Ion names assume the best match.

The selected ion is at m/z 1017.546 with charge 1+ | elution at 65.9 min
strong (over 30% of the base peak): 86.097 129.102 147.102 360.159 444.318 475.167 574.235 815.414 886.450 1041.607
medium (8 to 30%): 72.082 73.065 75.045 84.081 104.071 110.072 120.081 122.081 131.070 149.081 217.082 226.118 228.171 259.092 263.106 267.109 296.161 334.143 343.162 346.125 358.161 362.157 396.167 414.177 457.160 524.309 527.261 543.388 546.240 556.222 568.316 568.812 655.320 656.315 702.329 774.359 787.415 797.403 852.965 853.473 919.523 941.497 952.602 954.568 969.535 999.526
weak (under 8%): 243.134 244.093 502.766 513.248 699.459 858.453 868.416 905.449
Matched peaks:
y4 444.318
y5 543.388
b2 217.082
b3 346.125
b4 475.167
b5 574.235
b6 702.329
b7 815.414
b8 886.450
b4-H2O 457.160
b5-H2O 556.222
b7-H2O 797.403
a5 546.240
a7 787.415
a8 858.453
parent-H2O 999.526
internal-VK 228.171
internal-EE 259.092
internal-EEV 358.161
immonium V 72.082
immonium K-NH3 84.081
immonium L/I 86.097
Best candidate: SEEEVKLAL
Certainty: confident
Formula: C44H76N10O17
Calculated mass: 1016.5390 Da
Share of listed intensity explained: 47%

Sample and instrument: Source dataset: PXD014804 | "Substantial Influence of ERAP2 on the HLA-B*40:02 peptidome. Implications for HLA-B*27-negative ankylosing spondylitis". The sample material stems from Homo sapiens. Sample details: strain: HMy2.C1R transfected with HLA-B*40:02; material: B lymphoblastoid cells; extract: HLA class I-bound peptides (W6/32 immunoaffinity, acid elution). The peptides were not produced by a protease digestion step. Fragmentation: HCD; instrument: Q Exactive.